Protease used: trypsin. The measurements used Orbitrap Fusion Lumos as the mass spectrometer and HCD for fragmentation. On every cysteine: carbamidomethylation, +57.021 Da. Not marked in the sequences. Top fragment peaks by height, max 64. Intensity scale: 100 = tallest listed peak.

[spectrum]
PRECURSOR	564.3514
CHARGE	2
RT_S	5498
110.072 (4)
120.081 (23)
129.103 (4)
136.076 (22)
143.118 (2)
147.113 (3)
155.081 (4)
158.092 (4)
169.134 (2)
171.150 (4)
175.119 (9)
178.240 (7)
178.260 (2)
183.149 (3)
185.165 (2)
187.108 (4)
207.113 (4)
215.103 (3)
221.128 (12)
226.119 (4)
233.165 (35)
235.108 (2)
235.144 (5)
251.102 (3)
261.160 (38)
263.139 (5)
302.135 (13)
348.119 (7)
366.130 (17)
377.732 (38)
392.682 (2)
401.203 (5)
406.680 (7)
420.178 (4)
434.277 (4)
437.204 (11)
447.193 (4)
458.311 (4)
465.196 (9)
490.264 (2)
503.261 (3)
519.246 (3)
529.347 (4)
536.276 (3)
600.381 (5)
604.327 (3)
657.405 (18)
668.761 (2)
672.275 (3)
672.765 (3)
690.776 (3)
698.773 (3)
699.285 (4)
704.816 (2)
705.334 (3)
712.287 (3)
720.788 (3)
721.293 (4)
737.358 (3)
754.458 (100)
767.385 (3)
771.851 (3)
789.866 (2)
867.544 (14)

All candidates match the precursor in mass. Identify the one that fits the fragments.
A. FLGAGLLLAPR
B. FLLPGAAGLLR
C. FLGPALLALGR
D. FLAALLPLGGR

The answer is B.

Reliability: 99%
Fragment ions: y1 = 175.119; y4 = 458.311; y5 = 529.347; y6 = 600.381; y7 = 657.405; y8 = 754.458; y8²⁺ = 377.732; y9 = 867.544; y9²⁺ = 434.277; b2 = 261.160; y1-NH3 = 158.092; a2 = 233.165; int(PG) = 155.081; int(PGA) = 226.119; immonium F = 120.081